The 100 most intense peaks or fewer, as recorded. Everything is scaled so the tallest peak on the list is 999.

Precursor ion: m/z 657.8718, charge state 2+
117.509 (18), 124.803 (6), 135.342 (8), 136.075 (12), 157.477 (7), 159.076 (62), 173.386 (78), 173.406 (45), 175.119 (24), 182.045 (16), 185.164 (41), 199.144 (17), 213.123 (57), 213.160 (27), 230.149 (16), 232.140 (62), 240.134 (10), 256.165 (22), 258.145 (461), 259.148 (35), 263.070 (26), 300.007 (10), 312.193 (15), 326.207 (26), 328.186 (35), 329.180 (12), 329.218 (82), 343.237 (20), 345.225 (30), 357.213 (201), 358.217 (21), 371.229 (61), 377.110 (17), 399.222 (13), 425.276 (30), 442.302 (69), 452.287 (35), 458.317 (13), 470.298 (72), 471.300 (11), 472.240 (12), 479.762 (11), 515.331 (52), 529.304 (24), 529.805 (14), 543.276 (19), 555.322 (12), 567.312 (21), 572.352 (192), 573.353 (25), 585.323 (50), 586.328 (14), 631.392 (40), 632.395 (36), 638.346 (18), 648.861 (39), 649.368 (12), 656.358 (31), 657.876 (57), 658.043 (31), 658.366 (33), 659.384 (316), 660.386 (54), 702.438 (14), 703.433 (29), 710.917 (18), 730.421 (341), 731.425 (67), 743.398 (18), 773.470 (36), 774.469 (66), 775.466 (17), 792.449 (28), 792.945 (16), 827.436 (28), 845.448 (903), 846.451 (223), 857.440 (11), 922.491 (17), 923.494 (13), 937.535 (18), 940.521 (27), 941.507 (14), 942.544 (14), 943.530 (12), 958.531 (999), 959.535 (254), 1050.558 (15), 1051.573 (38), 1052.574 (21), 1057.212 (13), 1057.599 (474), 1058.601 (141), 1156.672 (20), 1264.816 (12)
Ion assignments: 159.076 b2; 175.119 y1; 185.164 internal VL-CO; 199.144 internal VV; 213.160 internal VL; 230.149 a3; 232.140 y2; 240.134 b3-H2O; 256.165 internal GVV; 258.145 b3; 259.148 b3 isotope; 328.186 internal VLD; 329.218 a4; 345.225 y3; 357.213 b4; 358.217 b4 isotope; 399.222 internal VLDA; 442.302 a5; 452.287 b5-H2O; 470.298 b5; 471.300 b5 isotope; 515.331 y5; 529.304 y11++; 529.805 y11++ isotope; 555.322 y6-NH3; 567.312 b6-H2O; 572.352 y6; 573.353 y6 isotope; 585.323 b6; 586.328 b6 isotope; 638.346 b7-H2O; 648.861 precursor-H2O++; 649.368 precursor-H2O++ isotope; 657.876 precursor++; 730.421 y8; 731.425 y8 isotope; 743.398 b8; 827.436 y9-H2O; 845.448 y9; 846.451 y9 isotope; 857.440 b10; 940.521 y10-H2O; 941.507 y10-NH3; 958.531 y10; 959.535 y10 isotope; 1057.599 y11; 1058.601 y11 isotope; 1156.672 y12
Ranking:
1. TGVVLDASGGLLGR - very strong
Modifications: none | Elemental formula: C56H99N17O19 | Calculated monoisotopic mass: 1313.7303 Da | Intensity explained: 79% | Bonds covered: 11 of 13 | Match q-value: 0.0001 | Neutral mass: 1313.729 Da

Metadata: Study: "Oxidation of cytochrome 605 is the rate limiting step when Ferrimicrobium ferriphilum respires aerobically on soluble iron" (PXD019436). The sample was obtained from Ferrimicrobium acidiphilum DSM 19497. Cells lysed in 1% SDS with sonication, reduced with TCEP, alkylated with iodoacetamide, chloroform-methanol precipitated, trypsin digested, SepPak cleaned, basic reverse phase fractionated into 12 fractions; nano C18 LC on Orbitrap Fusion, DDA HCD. Recorded for this sample: run type: fraction series; strain: DSM 19497; material: cells; fraction: basic reverse phase fraction 11. Enzyme: trypsin. Instrument: Orbitrap Fusion; fragmentation: HCD.